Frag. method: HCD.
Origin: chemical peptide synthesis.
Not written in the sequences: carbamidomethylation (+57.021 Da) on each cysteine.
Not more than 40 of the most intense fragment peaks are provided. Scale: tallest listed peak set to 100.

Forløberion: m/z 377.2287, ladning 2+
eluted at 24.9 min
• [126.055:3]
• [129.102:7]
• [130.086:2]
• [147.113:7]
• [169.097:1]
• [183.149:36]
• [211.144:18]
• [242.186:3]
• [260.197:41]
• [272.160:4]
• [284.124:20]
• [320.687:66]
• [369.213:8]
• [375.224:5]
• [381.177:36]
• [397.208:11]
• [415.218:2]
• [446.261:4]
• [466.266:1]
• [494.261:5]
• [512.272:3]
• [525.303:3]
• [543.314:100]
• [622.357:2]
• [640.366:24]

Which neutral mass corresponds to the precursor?
Evaluating 2 × (m/z − 1.00728) gives 752.443 Da.

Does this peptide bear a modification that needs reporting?
No modification to report.

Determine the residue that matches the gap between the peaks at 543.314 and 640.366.
Spacing 97.052 -> proline (P), residue mass 97.053.

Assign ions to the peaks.
147.113 y1 +K, 260.197 y2 +L, 375.224 y3 +D, 446.261 y4 +A, 543.314 y5 +P, 272.160 y5^2+, 640.366 y6 +P, 320.687 y6^2+, 211.144 b2 +LP, 494.261 b5 +PAD, 129.102 y1-H2O, 130.086 y1-NH3, 242.186 y2-H2O, 525.303 y5-H2O, 622.357 y6-H2O, 183.149 a2, 466.266 a5, 169.097 internal PA, 284.124 internal PAD, 381.177 internal PPAD, 397.208 internal PADL

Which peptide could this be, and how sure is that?
LPPADLK
Confidence in the match: 99%
Runners-up: none